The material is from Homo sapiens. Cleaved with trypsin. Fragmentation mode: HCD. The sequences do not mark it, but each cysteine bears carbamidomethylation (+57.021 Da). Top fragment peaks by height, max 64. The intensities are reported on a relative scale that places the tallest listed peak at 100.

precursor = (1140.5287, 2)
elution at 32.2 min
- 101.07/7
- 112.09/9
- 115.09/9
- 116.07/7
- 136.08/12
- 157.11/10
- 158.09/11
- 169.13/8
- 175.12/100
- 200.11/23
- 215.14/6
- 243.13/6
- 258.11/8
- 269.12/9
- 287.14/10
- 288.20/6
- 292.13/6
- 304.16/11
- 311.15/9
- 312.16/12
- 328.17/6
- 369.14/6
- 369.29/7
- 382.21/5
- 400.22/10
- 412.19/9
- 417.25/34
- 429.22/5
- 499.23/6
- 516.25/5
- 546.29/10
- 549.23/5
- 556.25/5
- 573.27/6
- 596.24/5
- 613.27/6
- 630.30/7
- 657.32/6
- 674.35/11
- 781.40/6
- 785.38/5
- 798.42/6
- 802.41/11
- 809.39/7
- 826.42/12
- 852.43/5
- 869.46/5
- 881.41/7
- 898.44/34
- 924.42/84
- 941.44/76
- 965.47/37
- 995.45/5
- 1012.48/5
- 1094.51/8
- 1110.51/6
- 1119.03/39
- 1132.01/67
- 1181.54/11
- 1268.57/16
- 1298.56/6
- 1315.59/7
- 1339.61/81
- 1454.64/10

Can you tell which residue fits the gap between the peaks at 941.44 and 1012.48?
The difference is 71.04, which corresponds to alanine (A), residue mass 71.04.

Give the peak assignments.
m/z 175.12: y1
m/z 304.16: y2
m/z 417.25: y3
m/z 546.29: y4
m/z 674.35: y5
m/z 802.41: y6
m/z 965.47: y7
m/z 1094.51: y8
m/z 1181.54: y9
m/z 1268.57: y10
m/z 1339.61: y11
m/z 1454.64: y12
m/z 200.11: b1
m/z 328.17: b2
m/z 429.22: b3
m/z 516.25: b4
m/z 573.27: b5
m/z 630.30: b6
m/z 826.42: b8
m/z 941.44: b9
m/z 1012.48: b10
m/z 1315.59: b13
m/z 157.11: y1-H2O
m/z 158.09: y1-NH3
m/z 287.14: y2-NH3
m/z 400.22: y3-NH3
m/z 657.32: y5-NH3
m/z 785.38: y6-NH3
m/z 311.15: b2-NH3
m/z 412.19: b3-NH3
m/z 499.23: b4-NH3
m/z 556.25: b5-NH3
m/z 613.27: b6-NH3
m/z 809.39: b8-NH3
m/z 924.42: b9-NH3
m/z 995.45: b10-NH3
m/z 1298.56: b13-NH3
m/z 798.42: a8
m/z 1132.01: p-NH3(2+)
m/z 215.14: internal EL-CO
m/z 243.13: internal EL
m/z 258.11: internal QE
m/z 292.13: internal YQ
m/z 312.16: internal PVD
m/z 549.23: internal EYQQ
m/z 101.07: imm(Q)
m/z 112.09: imm(R-NH3)
m/z 136.08: imm(Y)

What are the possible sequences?
[Carbamyl]-RQTSGGPVDASSEYQQELER (prob. 99%)

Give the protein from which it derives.
ATP synthase peripheral stalk subunit F6, mitochondrial (ATP5PF, P18859), residues 54 to 73.

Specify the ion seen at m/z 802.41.
What appears at m/z 802.41 is y6, namely the last 6 residues (QQELER), charge 1+.

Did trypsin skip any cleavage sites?
After R1; 1 in total.